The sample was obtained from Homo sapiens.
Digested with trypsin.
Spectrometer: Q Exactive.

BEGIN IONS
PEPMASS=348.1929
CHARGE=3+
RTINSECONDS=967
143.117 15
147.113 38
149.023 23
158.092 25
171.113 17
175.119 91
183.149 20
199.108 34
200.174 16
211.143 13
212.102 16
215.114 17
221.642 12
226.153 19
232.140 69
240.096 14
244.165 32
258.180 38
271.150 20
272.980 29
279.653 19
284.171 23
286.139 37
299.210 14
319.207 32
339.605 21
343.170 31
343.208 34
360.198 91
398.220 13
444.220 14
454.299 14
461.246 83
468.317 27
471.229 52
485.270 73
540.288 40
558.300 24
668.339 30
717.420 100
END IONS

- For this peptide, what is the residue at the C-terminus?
  R, that is, arginine.

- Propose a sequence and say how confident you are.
  KVEGAPTQGR
Probability correct: 99%
Alternative assignments: none found

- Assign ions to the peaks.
  y3	360.198
y1	175.119
y4	461.246
b5	485.270
y2	232.140
y5-H2O	540.288
internal-VEG	286.139
b4-NH3^2+	199.108
y3-NH3	343.170
y1-NH3	158.092
y5	558.300
y5^2+	279.653
y2-NH3	215.114
a2	200.174
y4-NH3	444.220
b2-NH3	211.143

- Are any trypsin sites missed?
  The peptide has 1, after K1.